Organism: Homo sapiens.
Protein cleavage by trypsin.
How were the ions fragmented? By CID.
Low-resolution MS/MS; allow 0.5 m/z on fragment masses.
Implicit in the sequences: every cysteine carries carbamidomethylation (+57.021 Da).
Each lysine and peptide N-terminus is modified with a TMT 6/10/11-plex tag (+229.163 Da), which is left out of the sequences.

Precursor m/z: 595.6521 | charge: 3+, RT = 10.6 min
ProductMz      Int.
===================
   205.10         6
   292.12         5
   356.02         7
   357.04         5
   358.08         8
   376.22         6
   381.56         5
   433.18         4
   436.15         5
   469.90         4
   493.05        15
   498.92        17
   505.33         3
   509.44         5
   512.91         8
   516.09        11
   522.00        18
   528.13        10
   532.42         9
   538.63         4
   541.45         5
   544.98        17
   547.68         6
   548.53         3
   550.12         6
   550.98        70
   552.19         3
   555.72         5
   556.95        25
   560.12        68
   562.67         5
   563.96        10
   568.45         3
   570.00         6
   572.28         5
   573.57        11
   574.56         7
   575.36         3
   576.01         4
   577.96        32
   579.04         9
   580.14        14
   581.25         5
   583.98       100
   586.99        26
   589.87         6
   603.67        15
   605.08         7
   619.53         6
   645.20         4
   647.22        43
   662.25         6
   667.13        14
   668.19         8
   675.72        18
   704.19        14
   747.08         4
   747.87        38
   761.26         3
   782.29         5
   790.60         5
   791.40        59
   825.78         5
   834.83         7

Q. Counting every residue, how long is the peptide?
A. It contains 16 residues.

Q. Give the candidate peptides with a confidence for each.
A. GSSSGGVKSSGGSSSV - 99%

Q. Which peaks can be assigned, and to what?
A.
mz,ion
205.10,y2
292.12,y3
433.18,a3
436.15,y5
493.05,y6
512.91,y9++
550.98,b8-H2O++
560.12,b8++
580.14,y7
581.25,y7 13C
603.67,b9++
605.08,b5
647.22,b10++
662.25,b6
667.13,y8
668.19,y8 13C
675.72,b11++
704.19,b12++
747.87,b13++
761.26,b7
791.40,b14++

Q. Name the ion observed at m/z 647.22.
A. m/z 647.22 is labelled b10++, which refers to the first 10 residues (GSSSGGVKSS), charge 2+.

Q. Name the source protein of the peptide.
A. Keratin, type II cytoskeletal 1 (KRT1, P04264), residues 617 to 632.

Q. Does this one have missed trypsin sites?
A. Missed after K8; count 1.